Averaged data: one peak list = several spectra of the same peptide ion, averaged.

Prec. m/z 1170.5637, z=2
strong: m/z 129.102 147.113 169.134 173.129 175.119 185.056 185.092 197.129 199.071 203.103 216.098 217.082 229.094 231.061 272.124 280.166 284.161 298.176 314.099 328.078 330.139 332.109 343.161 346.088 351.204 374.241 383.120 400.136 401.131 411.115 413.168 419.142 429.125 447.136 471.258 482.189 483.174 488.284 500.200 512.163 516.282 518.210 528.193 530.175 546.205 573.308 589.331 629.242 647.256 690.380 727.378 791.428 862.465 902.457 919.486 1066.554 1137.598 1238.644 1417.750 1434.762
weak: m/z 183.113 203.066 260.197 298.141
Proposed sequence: N[Deamidated]N[Deamidated]DTVTTSAPVTAFGATTTNNIK
Assignment confidence: 0.99
PTMs: deamidation on N1 and deamidation on N2; Molecular formula: C98H158N26O40; Calculated mass: 2339.1129 Da; Explained intensity: 78%; Protein: Flagellin (fliC, P04949); Residues: 177-199; Taxon: Escherichia coli
Assigned peaks:
- 129.10: y1-H2O
- 147.11: y1
- 169.13: internal-PV-CO
- 185.09: internal-TT-H2O
- 197.13: internal-PV
- 199.07: internal-DT-H2O
- 203.07: a2
- 203.10: internal-TT
- 216.10: internal-TN
- 217.08: internal-DT
- 229.09: internal-NN
- 231.06: b2
- 260.20: y2
- 280.17: internal-PVT-H2O
- 298.18: internal-PVT
- 314.10: internal-N[Deamidated]DT-H2O
- 328.08: b3-H2O
- 330.14: internal-TNN
- 332.11: internal-N[Deamidated]DT
- 346.09: b3
- 374.24: y3
- 419.14: a4
- 429.13: b4-H2O
- 447.14: b4
- 471.26: y4-NH3
- 488.28: y4
- 516.28: internal-PVTAF
- 518.21: a5
- 528.19: b5-H2O
- 546.21: b5
- 573.31: internal-PVTAFG
- 589.33: y5
- 629.24: b6-H2O
- 647.26: b6
- 690.38: y6
- 791.43: y7
- 862.47: y8
- 902.46: y9-NH3
- 919.49: y9
- 1066.55: y10
- 1137.60: y11
- 1238.64: y12
- 1434.76: y14

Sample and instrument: Organism(s): Escherichia coli. Fragmentation was carried out by HCD.